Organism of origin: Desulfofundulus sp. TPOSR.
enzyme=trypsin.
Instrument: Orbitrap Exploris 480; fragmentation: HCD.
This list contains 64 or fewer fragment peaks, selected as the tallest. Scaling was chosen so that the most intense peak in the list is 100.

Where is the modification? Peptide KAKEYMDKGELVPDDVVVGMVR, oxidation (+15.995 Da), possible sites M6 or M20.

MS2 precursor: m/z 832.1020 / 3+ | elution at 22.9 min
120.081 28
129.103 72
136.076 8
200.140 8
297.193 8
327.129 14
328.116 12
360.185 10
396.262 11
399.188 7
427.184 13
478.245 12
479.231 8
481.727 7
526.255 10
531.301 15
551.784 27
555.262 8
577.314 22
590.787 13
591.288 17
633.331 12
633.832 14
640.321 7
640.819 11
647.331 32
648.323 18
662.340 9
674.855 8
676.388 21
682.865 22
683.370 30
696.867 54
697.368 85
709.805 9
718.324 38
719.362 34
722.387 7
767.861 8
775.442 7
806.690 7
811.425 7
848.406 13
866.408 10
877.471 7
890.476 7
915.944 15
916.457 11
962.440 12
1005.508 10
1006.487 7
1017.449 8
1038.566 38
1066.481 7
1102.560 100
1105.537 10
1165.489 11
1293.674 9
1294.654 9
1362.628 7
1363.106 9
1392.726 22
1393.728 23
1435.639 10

The peptide is KAKEYMDKGELVPDDVVVGM[Oxidation]VR, with the modification on M20. The signal assigned to b11(2+) at 647.331, b12(2+) at 696.867 and y10 at 1102.560 is compatible with M20 and not with M6.

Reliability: 99%
What each peak is: 136.076 is imm(Y); 200.140 is b2; 328.116 is PDD internal; 427.184 is VPDD internal; 478.245 is y4; 526.255 is PDDVV internal; 551.784 is y10(2+); 577.314 is y5; 590.787 is b10(2+); 591.288 is b10(2+) isotope; 647.331 is b11(2+); 676.388 is y6; 696.867 is b12(2+); 697.368 is b12(2+) isotope; 722.387 is y13(2+); 775.442 is y7; 848.406 is b7-H2O; 866.408 is b7; 890.476 is y8; 1005.508 is y9; 1038.566 is y10-CH4SO; 1102.560 is y10; 1392.726 is b12; 1393.728 is b12 isotope